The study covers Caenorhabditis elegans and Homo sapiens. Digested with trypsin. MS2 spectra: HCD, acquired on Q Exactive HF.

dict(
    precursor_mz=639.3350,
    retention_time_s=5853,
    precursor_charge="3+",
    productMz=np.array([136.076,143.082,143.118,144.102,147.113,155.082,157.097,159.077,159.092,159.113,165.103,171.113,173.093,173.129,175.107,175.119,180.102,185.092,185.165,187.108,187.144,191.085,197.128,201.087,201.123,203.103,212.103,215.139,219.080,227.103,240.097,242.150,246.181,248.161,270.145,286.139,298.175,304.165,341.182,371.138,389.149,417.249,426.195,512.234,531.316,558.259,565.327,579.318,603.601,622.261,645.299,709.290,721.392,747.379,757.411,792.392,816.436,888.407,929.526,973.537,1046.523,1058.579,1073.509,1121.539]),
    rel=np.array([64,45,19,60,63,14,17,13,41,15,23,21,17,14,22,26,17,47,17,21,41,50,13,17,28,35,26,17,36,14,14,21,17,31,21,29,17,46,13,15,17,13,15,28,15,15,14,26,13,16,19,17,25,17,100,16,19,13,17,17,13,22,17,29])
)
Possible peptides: {"TTLQQDSNVINHFAVTK": "strong, 90%"}
PTMs: none
Molecular formula: C83H134N24O28
Theoretical neutral mass: 1914.9799 Da
Precursor error: +1.7 ppm
Intensity explained: 19%
Backbone bonds with an ion: 6 of 16
Taxon: Caenorhabditis elegans
Measured neutral mass: 1914.983 Da
Matched peaks:
y(1): 147.11
b(2)-H2O: 185.09
b(2): 203.10
y(2): 248.16
y(4)-NH3++: 201.12
a(2): 175.11
y(7): 816.44
y(8): 929.53
b(3)-H2O: 298.18
y(14)-NH3++: 792.39
b(8): 888.41